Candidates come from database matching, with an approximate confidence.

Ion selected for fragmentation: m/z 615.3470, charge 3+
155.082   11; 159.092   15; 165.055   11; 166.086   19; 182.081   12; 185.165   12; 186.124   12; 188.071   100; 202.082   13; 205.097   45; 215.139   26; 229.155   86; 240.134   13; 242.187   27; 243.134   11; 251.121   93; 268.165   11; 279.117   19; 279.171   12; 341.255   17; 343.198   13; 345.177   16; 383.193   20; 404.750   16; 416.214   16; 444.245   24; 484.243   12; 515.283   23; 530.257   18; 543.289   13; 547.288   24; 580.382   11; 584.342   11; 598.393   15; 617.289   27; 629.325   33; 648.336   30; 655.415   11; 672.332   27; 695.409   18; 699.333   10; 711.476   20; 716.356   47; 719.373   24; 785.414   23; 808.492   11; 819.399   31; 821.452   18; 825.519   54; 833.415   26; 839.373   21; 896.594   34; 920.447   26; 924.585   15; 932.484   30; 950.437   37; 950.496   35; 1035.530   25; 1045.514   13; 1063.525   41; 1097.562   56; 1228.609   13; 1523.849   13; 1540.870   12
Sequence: LKVKEINVSNATKDVW (prob. 99%)
Formula: C83H138N22O25 | Theoretical neutral mass: 1843.0203 Da | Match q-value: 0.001 | Protein match: Aspartate--tRNA ligase, cytoplasmic (dars-1, Q03577) | Protein positions: 70-85 | Species: Caenorhabditis elegans | Residues the ladder does not order: L1-K2, K4-E5, K13-D14
Peak annotations: b7 at 825.519, y1 at 205.097, a8 at 896.594, y5 at 648.336, b2 at 242.187, y7 at 833.415, y8 at 920.447, y4 at 547.288, y6 at 719.373, internal TKDV at 444.245, b6 at 711.476, y4-NH3 at 530.257, b3 at 341.255, internal ATKD at 416.214, b7-NH3²⁺ at 404.750, internal TKD at 345.177, Imm-W at 159.092, b8 at 924.585, b5 at 598.393, internal KDV at 343.198, b14-NH3 at 1523.849, b14 at 1540.870, b7-NH3 at 808.492, b5-H2O at 580.382

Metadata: Sampled organism(s): Caenorhabditis elegans. Meiotic nuclei isolated from young adults; anti-HA immunoprecipitation of SYP-4::HA, SDS-PAGE, in-gel trypsin or chymotrypsin digestion; nanoLC C18 (HSS T3) coupled to Orbitrap Fusion Lumos, positive mode, data-dependent MS/MS; Mascot search with phospho (STY). Experimental condition: strain: syp-4::ha(ie29); gfp::cosa-1(meIs8); genotype: HA-tagged SYP-4, GFP-tagged COSA-1; material: meiotic nuclei from germline; time: young adult (48 hours after L1); medium: peptone-enriched nematode growth medium with E. coli OP50; treatment: bait: anti-HA antibody (SYP-4::HA); extract: anti-HA immunoprecipitation, in-gel digestion. Digestion: chymotrypsin.